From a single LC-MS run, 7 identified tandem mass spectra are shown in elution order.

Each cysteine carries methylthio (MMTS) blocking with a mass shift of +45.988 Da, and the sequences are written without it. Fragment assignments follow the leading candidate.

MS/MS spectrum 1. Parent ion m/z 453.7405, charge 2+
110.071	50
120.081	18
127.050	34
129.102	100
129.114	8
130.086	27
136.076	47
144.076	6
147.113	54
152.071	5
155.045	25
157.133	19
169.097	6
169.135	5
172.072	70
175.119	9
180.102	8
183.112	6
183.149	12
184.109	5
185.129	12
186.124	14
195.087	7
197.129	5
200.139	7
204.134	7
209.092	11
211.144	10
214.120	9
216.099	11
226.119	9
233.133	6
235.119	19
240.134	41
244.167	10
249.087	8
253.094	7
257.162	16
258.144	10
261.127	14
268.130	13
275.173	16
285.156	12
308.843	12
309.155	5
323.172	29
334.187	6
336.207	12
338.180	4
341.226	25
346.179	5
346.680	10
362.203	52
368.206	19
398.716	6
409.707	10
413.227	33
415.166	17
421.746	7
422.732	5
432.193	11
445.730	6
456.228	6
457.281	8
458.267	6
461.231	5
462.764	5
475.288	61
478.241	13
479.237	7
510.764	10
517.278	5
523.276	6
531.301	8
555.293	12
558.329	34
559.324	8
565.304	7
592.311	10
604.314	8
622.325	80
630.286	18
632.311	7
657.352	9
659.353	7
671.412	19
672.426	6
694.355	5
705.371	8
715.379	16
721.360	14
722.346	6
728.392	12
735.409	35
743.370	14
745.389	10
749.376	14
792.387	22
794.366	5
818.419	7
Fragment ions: y1 +K at 147.113; y2 +Q at 275.173; y3 +S at 362.203; y4 +L at 475.288; y5 +M(ox) at 622.325; y6 +I at 735.409; y6 2+ at 368.206; b2 +GN at 172.072; b3 +I at 285.156; b4 +M(ox) at 432.193; b6 +LS at 632.311; y1-H2O at 129.102; y1-NH3 at 130.086; y2-NH3 at 258.144; y4-H2O at 457.281; y4-NH3 at 458.267; y5-CH4SO at 558.329; y5-H2O at 604.314; y6-CH4SO at 671.412; y6-CH4SO 2+ at 336.207; b2-NH3 at 155.045; b3-NH3 at 268.130; b4-NH3 at 415.166; a2 at 144.076; a3 at 257.162
Peptide matches:
1) GNIM(ox)LSQK | very strong, 99%
Mass error: +2.6 ppm

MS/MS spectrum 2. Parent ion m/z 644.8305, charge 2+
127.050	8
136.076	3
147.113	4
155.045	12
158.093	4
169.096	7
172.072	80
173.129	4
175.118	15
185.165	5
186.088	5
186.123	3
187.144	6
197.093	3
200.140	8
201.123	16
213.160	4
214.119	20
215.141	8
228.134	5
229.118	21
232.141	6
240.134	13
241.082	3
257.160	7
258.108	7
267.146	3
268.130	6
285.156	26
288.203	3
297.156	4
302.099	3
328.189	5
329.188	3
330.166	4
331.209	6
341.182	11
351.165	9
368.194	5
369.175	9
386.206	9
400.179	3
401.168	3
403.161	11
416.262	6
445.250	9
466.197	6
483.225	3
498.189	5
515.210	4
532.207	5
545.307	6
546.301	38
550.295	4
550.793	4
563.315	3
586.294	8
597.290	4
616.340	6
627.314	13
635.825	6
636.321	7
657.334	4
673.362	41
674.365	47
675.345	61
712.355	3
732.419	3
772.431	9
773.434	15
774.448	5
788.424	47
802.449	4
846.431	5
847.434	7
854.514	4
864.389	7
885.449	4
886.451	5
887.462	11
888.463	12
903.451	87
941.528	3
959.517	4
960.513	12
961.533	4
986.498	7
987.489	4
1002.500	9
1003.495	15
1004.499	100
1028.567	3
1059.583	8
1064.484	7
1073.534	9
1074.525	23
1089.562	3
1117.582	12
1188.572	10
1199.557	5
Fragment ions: y1 +R at 175.118; y3 +GV at 331.209; y4 +N at 445.250; y5 +T at 546.301; y6 +E at 675.345; y7 +L at 788.424; y8 +D at 903.451; y9 +T at 1004.499; y10 +L at 1117.582; b2 +GN at 172.072; b3 +L at 285.156; b4 +T at 386.206; y1-NH3 at 158.093; y6-H2O at 657.334; y8-H2O at 885.449; y9-H2O at 986.498; y10-H2O 2+ at 550.295; b2-NH3 at 155.045; b3-H2O at 267.146; b3-NH3 at 268.130; b4-H2O at 368.194; b4-NH3 at 369.175; b5-H2O at 483.225; b6-NH3 at 597.290; a3 at 257.160; precursor-H2O 2+ at 635.825; precursor-NH3 2+ at 636.321; internal LT-CO at 187.144; internal NL-CO at 200.140; internal DL-CO at 201.123; internal LT at 215.141; internal NL at 228.134; internal DL at 229.118; internal LTD at 330.166; y10-H2O 2+ isotope at 550.793
Peptide matches:
1) GNLTDLETNGVR | very strong, 99%
Mass error: +3.5 ppm

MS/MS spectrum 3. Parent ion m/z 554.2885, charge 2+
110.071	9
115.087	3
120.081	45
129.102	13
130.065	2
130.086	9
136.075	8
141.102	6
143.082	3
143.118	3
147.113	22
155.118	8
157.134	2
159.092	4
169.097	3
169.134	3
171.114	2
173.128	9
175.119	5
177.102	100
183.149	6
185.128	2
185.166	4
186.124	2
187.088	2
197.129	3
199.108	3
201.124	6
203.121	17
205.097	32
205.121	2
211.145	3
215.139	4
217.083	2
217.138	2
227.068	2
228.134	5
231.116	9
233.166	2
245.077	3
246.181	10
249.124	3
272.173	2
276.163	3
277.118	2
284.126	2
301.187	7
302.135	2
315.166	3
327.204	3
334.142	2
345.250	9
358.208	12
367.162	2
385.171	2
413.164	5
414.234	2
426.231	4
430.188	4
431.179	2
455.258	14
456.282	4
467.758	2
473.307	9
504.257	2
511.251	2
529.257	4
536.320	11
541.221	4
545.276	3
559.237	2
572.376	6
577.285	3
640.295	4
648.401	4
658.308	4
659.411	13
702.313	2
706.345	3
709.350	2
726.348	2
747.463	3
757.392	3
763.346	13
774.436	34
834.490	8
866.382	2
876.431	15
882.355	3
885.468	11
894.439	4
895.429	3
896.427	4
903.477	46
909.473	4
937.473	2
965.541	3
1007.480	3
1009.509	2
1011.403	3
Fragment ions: y1 +K at 147.113; y2 +V at 246.181; y3 +V at 345.250; y4 +Q at 473.307; y5 +V at 572.376; y6 +S at 659.411; y7 +D at 774.436; y8 +E at 903.477; b2 +GF at 205.097; b3 +E at 334.142; y1-H2O at 129.102; y1-NH3 at 130.086; y4-NH3 at 456.282; y8-H2O at 885.468; b2-H2O at 187.088; a2 at 177.102; internal ED-CO at 217.083; internal ED-H2O at 227.068; internal VQ at 228.134; internal ED at 245.077; internal FE-CO at 249.124; internal FE at 277.118; internal DSV-H2O at 284.126; internal DSV at 302.135; internal SVQ at 315.166; internal VQV at 327.204; internal SVQV at 414.234; internal EDSV at 431.179; F immonium at 120.081
Peptide matches:
1) GFEDSVQVVK | very strong, 99%
Mass error: +1.5 ppm

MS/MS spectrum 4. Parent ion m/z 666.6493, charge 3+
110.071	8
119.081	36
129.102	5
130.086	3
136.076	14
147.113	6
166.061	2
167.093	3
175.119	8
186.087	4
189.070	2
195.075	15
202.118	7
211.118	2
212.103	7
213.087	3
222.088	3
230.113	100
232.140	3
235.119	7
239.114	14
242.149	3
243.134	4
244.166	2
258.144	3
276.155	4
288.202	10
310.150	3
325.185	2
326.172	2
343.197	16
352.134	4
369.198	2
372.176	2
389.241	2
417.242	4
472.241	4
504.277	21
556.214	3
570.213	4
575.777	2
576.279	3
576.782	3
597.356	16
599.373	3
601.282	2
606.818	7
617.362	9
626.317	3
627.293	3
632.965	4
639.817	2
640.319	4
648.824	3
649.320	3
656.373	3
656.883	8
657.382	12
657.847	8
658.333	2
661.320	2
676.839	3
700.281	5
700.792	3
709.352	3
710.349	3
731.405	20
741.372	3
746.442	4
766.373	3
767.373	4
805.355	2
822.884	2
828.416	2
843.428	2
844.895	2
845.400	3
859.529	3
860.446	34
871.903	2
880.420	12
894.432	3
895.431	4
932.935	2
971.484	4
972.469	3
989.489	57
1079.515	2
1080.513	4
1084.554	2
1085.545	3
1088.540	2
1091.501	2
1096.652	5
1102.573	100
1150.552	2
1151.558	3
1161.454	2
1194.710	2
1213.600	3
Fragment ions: y1 +K at 147.113; y2 +E at 276.155; y3 +L at 389.241; y5 +PL at 599.373; y6 +F at 746.442; y7 +I at 859.529; y13 2+ at 844.895; y14 2+ +A at 880.420; y15 3+ +H at 632.965; b2 +TH at 239.114; b3 +A at 310.150; b9 2+ at 570.213; b11 2+ +IF at 700.281; b13 2+ +PL at 805.355; y1-H2O at 129.102; y1-NH3 at 130.086; y2-H2O at 258.144; y14-NH3 2+ at 871.903; a2 at 211.118; H immonium at 110.071; Y immonium at 136.076; y13 2+ isotope at 845.400
Peptide matches:
1) THACYEHNHIFPLLEK | strong, 90%
Mass error: -1.4 ppm

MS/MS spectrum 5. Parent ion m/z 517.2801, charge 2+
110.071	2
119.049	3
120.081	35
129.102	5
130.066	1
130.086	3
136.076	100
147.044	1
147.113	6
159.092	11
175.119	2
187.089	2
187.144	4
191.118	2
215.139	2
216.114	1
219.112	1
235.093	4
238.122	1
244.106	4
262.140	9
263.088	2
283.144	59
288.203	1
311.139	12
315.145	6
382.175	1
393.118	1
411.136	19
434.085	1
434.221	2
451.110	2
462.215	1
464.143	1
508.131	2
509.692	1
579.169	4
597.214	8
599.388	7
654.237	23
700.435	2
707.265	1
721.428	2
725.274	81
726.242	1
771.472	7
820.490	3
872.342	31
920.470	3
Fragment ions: y1 +R at 175.119; y2 +L at 288.203; y5 +PTL at 599.388; y6 +T at 700.435; y7 +A at 771.472; y8 +C at 920.470; b2 +LC at 263.088; a2 at 235.093
Peptide matches:
1) LCATPTLLR | strong, 90%
Mass error: -0.3 ppm
Probable second peptide in the scan: YFAGWCDK, 2+, precursor 518.21. Ions: y1 at 147.113; y2 at 262.140; b2 at 311.139; b3 at 382.175; y3 at 411.136; y4 at 597.214; y5 at 654.237; y6 at 725.274; y7 at 872.342

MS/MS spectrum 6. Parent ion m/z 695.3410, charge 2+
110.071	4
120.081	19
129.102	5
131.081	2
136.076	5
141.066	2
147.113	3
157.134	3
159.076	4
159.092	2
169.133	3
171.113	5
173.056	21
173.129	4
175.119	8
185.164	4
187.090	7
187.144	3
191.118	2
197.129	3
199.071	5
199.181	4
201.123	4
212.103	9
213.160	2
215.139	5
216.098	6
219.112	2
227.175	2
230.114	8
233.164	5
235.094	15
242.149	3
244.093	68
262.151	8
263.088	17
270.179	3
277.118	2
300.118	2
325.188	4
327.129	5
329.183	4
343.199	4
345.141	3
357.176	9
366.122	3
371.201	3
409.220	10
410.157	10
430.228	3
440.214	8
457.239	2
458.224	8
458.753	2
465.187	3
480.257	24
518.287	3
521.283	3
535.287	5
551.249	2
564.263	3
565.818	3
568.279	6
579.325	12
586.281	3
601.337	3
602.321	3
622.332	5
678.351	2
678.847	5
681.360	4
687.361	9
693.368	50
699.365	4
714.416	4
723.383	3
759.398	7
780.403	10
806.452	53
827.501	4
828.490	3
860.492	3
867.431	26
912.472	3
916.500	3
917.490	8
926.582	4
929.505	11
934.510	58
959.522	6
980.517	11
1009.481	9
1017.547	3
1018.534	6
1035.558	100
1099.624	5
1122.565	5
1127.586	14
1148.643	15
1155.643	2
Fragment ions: y1 +R at 175.119; y4 +AFQ at 521.283; y5 +T at 622.332; y6 +A at 693.368; y7 +S at 780.403; y8 +S at 867.431; y9 +L at 980.517; y10 +F at 1127.586; b2 +MM at 263.088; b3 +F at 410.157; a2 at 235.094; F immonium at 120.081
Peptide matches:
1) MMFLSSATAFQR | very strong, 99%
Mass error: +6.7 ppm

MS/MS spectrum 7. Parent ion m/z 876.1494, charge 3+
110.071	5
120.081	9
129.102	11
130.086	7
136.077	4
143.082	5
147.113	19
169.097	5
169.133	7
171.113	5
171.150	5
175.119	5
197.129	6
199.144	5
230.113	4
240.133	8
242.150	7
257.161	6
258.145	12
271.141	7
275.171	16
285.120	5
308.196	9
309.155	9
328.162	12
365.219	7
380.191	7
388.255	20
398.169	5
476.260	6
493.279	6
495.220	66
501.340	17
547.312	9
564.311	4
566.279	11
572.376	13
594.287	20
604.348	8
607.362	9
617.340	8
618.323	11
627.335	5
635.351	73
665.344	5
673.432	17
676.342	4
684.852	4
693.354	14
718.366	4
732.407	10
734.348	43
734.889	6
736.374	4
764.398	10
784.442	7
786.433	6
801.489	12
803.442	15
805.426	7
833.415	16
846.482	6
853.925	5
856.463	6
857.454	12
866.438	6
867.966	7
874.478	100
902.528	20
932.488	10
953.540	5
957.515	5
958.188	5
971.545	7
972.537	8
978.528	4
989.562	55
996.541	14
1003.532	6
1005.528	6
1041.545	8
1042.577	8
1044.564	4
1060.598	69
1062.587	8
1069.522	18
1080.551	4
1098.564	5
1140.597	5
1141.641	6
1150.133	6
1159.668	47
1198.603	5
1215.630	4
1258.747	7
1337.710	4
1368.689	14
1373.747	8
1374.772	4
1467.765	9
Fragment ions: y1 +K at 147.113; y2 +Q at 275.171; y3 +L at 388.255; y4 +L at 501.340; y5 +A at 572.376; y7 +QT at 801.489; y8 +T at 902.528; y9 +S at 989.562; y10 +A at 1060.598; y11 +V at 1159.668; y12 +V at 1258.747; y20 2+ at 996.541; y23 2+ +PPL at 1150.133; b2 +AA at 143.082; b3 +Q at 271.141; b4 +G at 328.162; b7 +PPL at 635.351; b8 +P at 732.407; b9 +A at 803.442; b10 +A at 874.478; b15 at 1368.689; b16 +V at 1467.765; y1-H2O at 129.102; y1-NH3 at 130.086; y2-H2O at 257.161; y2-NH3 at 258.145; y9-NH3 at 972.537; y10-H2O at 1042.577; y17-H2O 2+ at 867.966; y21-NH3 2+ at 1044.564; b7-H2O at 617.340; b7-NH3 at 618.323; b10-H2O at 856.463; b10-NH3 at 857.454; a10 at 846.482; internal PA at 169.097; internal VA at 171.113; internal VV-CO at 171.150; internal VV at 199.144; internal TQ at 230.113; internal PAA at 240.133; internal LQ at 242.150; internal PPL at 308.196; internal PPN at 309.155; internal GPPL at 365.219; internal QGPP at 380.191; internal PNAD at 398.169; internal PPNAD at 495.220; internal PPNADV at 594.287
Peptide matches:
1) AAQGPPLPAAPPNADVVASTQTALLQK | very strong, 99%
Mass error: +5.2 ppm

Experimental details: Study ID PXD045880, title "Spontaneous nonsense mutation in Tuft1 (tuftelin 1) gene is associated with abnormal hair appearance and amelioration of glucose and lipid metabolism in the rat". The specimen is from Rattus norvegicus. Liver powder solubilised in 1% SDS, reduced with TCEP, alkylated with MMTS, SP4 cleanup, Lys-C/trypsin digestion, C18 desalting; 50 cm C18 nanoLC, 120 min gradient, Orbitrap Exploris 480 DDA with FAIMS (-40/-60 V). Recorded for this sample: strain: BXH6 recombinant inbred; material: liver; genotype: wild type. Digestion was done with trypsin. Instrument and fragmentation method: Orbitrap Exploris 480, HCD.